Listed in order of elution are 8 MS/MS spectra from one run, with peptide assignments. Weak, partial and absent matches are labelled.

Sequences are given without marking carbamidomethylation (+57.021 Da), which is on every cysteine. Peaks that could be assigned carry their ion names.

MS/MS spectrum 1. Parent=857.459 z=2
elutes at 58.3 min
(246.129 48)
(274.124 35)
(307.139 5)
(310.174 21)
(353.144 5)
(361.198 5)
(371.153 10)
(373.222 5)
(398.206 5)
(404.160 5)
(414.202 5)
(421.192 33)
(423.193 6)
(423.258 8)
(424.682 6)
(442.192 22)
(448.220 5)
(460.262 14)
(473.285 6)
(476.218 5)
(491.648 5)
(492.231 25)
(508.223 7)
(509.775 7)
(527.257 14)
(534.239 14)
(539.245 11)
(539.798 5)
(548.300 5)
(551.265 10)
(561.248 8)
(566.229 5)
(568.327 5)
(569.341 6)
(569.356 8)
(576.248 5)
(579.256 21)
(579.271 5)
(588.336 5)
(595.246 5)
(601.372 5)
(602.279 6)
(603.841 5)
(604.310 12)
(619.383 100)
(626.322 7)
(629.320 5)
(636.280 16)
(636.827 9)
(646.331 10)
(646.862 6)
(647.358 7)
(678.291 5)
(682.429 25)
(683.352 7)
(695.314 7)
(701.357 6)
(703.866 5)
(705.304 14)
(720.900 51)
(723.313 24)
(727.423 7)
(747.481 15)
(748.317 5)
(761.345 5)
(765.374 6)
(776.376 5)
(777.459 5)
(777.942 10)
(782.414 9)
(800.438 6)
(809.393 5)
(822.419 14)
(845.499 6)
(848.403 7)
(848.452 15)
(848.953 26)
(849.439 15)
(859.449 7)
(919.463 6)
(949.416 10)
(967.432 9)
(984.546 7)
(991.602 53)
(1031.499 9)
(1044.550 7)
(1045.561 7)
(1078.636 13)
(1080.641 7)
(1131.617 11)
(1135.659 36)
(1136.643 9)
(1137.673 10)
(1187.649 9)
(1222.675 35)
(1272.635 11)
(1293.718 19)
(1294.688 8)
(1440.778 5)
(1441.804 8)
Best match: unidentified

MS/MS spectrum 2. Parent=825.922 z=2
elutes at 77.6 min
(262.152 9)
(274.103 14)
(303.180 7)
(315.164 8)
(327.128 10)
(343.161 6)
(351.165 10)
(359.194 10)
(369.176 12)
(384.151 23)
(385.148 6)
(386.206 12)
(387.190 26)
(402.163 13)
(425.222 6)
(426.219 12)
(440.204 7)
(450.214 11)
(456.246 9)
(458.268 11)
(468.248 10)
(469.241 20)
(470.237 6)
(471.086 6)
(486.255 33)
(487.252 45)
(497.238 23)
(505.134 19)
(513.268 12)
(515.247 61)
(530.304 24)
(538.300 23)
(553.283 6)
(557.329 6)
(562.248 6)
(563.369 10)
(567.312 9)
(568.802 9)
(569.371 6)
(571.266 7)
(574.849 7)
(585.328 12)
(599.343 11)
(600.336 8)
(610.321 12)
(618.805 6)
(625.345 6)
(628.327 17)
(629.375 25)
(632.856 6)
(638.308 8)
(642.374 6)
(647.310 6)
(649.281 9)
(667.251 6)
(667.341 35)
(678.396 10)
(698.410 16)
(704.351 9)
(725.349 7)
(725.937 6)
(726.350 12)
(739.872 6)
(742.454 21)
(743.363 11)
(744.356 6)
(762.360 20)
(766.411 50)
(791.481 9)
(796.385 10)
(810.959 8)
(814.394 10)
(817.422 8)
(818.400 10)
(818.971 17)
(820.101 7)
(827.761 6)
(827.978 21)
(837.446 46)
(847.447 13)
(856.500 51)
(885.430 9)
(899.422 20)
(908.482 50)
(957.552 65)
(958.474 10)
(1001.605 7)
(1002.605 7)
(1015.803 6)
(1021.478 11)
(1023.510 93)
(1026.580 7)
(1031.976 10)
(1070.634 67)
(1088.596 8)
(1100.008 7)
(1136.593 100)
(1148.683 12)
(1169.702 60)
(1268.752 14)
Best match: unknown

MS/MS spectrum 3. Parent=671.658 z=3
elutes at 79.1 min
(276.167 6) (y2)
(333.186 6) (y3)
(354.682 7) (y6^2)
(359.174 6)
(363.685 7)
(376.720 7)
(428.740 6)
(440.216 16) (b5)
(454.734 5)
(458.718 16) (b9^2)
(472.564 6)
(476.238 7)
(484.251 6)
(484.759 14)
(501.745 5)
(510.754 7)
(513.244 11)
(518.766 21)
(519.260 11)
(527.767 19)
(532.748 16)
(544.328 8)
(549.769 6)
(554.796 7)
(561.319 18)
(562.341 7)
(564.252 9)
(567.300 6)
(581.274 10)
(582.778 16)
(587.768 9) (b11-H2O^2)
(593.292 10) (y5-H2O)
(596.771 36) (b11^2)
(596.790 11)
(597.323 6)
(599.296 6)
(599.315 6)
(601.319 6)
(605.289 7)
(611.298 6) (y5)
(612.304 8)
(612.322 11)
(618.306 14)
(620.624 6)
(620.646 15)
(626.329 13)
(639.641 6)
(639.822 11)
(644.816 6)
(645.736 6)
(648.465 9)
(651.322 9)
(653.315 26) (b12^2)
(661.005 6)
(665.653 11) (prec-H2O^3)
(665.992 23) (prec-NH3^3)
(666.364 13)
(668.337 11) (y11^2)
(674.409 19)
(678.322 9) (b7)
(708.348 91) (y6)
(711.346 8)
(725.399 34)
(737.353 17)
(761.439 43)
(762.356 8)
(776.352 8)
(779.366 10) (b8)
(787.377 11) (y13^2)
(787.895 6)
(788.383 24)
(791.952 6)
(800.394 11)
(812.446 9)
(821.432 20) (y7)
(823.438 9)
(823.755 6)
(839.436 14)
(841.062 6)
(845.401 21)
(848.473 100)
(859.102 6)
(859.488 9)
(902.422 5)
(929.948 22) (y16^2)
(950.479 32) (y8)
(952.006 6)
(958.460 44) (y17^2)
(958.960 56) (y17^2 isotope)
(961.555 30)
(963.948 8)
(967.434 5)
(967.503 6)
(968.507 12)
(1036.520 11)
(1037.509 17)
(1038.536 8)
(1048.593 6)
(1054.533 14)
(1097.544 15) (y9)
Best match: PGGIDTHTHFELPFMGTR
How sure: 99%
Molecular formula: C90H133N25O26S

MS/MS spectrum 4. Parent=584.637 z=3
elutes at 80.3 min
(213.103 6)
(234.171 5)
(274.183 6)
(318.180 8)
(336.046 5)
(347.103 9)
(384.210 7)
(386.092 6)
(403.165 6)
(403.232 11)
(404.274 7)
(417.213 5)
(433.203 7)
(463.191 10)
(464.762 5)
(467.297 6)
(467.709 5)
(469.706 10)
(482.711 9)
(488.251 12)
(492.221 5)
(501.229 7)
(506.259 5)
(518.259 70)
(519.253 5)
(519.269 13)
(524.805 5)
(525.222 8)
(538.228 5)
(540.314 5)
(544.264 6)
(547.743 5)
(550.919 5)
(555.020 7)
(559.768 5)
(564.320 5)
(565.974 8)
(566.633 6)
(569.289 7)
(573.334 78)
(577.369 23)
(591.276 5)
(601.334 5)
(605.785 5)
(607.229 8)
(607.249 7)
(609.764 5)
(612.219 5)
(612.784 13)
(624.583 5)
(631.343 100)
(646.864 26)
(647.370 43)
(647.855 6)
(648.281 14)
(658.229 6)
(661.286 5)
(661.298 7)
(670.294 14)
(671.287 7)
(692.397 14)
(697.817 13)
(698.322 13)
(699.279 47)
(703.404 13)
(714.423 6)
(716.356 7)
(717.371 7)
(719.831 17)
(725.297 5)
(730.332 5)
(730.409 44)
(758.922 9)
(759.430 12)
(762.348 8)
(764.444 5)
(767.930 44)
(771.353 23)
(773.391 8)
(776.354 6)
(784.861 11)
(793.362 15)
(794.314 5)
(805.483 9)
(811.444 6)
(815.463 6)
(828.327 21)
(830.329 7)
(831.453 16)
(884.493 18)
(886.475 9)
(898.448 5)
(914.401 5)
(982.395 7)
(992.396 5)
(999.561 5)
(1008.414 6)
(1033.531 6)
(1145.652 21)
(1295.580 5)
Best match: none found

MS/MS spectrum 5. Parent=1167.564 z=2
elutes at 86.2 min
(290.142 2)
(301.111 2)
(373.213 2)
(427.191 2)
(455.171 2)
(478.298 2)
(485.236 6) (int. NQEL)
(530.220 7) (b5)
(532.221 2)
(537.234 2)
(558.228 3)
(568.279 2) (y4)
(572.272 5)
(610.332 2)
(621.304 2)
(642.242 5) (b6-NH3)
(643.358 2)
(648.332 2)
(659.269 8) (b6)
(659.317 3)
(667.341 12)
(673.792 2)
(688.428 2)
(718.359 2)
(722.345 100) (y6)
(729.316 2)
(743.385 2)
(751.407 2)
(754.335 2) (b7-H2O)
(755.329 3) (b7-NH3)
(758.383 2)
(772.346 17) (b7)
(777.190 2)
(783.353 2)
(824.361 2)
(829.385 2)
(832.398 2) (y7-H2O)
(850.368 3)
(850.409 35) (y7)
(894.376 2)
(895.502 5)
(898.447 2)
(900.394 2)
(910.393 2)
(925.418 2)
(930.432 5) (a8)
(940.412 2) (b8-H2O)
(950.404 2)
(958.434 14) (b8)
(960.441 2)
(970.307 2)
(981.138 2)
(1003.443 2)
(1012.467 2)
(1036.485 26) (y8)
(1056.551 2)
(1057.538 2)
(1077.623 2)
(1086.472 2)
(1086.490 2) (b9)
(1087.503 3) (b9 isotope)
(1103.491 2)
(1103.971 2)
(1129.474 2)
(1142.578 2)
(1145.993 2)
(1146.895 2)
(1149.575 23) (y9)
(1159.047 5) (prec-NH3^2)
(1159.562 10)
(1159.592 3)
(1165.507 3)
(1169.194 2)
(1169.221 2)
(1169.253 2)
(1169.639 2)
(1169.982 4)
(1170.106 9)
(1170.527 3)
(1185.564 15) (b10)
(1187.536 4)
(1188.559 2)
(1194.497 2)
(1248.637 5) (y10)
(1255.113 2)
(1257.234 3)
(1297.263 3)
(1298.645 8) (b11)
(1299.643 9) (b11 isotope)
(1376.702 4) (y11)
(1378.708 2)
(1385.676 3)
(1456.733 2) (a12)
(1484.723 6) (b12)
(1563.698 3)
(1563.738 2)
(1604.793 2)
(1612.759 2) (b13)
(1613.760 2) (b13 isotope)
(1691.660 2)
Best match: TGENQELWQVLWQPGSYE(me)R
How sure: 80%
Runners-up: TGENQELWQVLWQPGSYER(me) (prob. 5%)

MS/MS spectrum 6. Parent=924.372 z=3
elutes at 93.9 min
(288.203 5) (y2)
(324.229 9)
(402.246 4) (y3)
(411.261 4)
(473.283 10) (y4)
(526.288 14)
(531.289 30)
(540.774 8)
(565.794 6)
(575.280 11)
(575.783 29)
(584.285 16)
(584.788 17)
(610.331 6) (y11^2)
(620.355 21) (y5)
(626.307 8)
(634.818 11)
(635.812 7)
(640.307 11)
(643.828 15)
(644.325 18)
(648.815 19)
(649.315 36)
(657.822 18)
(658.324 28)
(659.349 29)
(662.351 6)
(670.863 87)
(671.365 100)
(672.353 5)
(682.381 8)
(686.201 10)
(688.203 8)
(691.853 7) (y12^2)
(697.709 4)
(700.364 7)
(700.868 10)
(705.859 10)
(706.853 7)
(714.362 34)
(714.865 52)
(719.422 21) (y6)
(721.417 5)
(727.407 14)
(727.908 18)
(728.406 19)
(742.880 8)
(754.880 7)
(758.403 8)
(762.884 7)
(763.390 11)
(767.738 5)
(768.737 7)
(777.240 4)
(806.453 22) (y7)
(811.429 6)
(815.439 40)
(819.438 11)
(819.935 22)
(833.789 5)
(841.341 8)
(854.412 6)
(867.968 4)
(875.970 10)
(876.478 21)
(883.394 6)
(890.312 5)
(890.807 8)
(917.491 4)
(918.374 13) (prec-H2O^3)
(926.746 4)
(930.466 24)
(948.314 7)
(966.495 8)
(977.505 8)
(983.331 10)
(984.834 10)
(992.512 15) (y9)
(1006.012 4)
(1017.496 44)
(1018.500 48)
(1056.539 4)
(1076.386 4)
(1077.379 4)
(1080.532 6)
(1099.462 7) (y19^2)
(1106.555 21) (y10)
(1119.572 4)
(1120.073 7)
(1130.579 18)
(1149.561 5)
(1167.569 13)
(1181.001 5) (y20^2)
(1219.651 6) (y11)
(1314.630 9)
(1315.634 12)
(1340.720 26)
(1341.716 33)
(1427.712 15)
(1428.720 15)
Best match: YSCYDDM(ox)ADLTYLNDASVFANLR with a calcium ion in place of two protons (+37.947 Da) (unlocalised)
How sure: 40%

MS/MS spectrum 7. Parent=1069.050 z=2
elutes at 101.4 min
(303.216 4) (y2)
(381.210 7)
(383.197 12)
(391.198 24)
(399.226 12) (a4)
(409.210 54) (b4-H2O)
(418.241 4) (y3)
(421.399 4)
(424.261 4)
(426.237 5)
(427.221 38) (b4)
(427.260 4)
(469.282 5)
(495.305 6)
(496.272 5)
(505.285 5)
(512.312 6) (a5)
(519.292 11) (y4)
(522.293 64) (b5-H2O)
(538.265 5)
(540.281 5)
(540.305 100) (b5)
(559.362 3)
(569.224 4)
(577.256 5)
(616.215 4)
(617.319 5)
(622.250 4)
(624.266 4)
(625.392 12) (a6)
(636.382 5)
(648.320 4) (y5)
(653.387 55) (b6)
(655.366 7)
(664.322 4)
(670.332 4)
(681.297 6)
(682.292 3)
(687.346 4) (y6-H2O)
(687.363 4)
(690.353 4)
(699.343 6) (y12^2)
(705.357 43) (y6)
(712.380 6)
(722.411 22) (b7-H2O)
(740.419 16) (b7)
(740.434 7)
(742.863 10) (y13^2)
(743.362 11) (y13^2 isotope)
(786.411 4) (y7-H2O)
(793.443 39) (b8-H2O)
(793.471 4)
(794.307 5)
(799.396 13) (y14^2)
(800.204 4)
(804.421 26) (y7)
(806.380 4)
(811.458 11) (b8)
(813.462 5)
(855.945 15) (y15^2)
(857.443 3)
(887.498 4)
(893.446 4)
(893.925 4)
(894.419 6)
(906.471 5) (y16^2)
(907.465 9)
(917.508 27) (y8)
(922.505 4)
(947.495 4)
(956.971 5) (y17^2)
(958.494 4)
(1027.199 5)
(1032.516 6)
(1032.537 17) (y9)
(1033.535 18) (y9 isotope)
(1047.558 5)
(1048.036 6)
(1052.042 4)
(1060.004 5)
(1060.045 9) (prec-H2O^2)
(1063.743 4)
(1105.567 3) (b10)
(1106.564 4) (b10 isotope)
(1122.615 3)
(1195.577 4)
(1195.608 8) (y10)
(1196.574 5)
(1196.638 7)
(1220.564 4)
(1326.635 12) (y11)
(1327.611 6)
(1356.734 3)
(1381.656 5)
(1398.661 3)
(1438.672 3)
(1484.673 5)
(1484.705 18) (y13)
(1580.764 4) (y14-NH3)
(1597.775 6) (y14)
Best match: (pyro)-ELTTLISAMYDLVGETDRK
How sure: 75%

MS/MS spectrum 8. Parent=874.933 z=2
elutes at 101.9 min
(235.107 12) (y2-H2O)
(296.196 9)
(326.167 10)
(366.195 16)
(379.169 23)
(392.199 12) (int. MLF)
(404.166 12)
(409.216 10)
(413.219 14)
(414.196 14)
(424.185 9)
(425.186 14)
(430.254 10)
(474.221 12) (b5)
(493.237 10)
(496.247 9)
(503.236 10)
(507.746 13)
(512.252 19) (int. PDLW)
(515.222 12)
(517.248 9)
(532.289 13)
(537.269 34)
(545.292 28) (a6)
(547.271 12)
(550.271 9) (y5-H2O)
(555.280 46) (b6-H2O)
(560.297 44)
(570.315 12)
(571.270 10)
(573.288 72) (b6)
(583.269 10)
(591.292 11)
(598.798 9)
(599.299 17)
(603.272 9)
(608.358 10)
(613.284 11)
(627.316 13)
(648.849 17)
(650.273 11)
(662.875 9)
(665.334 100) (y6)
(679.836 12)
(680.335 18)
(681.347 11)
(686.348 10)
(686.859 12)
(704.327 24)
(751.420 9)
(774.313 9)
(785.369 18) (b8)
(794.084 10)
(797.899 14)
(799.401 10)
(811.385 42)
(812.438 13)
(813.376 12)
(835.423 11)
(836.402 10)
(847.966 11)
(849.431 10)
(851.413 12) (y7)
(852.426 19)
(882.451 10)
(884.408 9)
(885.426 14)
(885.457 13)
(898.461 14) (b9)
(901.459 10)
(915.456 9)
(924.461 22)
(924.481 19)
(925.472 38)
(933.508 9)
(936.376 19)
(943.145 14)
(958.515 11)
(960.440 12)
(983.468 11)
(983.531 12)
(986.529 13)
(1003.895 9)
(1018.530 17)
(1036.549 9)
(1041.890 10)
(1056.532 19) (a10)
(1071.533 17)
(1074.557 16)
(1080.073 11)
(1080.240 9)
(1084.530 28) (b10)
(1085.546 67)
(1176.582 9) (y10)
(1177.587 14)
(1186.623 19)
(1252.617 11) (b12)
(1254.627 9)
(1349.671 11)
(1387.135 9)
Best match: TSLDGVPDLWPAMLFS
How sure: 90%
Molecular formula: C81H121N17O24S

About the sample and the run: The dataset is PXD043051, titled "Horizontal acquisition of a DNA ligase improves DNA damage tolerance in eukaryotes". The sample comes from Adineta vaga. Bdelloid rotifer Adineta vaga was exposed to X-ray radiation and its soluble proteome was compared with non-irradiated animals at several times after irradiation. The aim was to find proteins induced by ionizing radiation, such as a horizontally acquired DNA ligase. Experimental condition: material: whole animal soluble protein extract. Protein cleavage by trypsin. The spectra were recorded on timsTOF Pro.